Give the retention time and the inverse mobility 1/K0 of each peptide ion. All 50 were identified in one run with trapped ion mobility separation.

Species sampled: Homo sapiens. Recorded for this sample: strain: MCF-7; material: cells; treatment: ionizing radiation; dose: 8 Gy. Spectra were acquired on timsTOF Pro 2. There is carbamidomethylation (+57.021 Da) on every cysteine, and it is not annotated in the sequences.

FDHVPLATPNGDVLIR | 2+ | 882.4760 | 48.0 min | 1.137
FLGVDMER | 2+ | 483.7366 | 33.4 min | 0.842
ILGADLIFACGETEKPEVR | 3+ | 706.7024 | 56.1 min | 0.988
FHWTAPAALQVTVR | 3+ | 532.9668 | 48.6 min | 0.808
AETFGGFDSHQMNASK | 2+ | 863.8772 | 19.1 min | 1.101
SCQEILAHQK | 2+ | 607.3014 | 4.9 min | 0.932
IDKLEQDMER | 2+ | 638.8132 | 9.5 min | 0.974
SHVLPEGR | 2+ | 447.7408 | 0.2 min | 0.828
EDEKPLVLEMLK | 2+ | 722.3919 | 51.4 min | 1.014
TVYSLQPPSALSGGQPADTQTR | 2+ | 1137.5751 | 41.1 min | 1.238
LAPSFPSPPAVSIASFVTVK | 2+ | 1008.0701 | 79.9 min | 1.210
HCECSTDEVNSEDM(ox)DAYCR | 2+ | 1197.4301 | 8.4 min | 1.182
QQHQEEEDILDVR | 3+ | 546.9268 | 21.2 min | 0.810
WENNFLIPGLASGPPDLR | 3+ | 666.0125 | 77.8 min | 0.956
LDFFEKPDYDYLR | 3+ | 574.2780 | 54.7 min | 0.820
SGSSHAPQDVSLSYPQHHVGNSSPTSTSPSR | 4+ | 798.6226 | 12.6 min | 0.967
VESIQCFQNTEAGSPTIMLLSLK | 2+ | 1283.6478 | 76.8 min | 1.334
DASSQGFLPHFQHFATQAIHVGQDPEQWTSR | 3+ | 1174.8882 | 64.5 min | 1.106
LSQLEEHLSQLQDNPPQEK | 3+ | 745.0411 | 32.1 min | 0.899
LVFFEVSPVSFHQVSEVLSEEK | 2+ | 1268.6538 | 79.7 min | 1.345
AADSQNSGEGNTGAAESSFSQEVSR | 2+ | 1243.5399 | 21.0 min | 1.239
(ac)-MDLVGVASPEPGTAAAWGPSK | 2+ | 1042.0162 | 76.1 min | 1.274
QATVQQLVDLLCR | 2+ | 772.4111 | 72.3 min | 1.050
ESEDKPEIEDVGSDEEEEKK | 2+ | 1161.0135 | 10.3 min | 1.200
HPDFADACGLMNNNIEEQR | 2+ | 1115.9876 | 38.3 min | 1.215
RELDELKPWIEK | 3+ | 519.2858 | 32.2 min | 0.886
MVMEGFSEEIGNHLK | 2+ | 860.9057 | 44.4 min | 1.153
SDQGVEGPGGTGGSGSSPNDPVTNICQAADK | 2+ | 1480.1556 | 33.1 min | 1.333
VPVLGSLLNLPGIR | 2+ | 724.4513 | 80.4 min | 1.012
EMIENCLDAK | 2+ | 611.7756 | 20.1 min | 0.946
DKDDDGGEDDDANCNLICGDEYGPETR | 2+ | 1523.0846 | 32.7 min | 1.343
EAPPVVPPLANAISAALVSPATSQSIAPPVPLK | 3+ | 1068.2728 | 86.8 min | 1.275
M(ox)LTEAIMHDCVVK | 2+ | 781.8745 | 27.6 min | 1.059
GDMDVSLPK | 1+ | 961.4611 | 24.3 min | 1.184
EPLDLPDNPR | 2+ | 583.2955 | 26.2 min | 0.939
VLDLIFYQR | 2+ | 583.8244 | 58.2 min | 0.905
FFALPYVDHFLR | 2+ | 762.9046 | 74.9 min | 1.111
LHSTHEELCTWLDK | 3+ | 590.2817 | 24.4 min | 0.831
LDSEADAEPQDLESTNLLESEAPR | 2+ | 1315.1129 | 52.7 min | 1.317
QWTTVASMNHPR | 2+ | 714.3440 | 14.0 min | 1.024
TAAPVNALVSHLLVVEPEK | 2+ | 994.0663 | 68.0 min | 1.273
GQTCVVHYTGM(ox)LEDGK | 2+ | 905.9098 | 16.6 min | 1.148
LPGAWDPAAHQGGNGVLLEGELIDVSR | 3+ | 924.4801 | 67.5 min | 1.018
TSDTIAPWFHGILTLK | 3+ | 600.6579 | 72.9 min | 0.836
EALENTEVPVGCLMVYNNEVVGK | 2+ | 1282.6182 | 65.5 min | 1.329
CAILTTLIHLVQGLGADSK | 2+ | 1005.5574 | 87.3 min | 1.263
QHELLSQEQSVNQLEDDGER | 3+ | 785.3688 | 27.3 min | 0.920
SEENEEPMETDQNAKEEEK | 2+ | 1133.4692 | 6.6 min | 1.197
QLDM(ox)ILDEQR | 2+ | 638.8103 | 28.4 min | 0.951
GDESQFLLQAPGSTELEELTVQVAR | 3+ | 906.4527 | 80.9 min | 0.994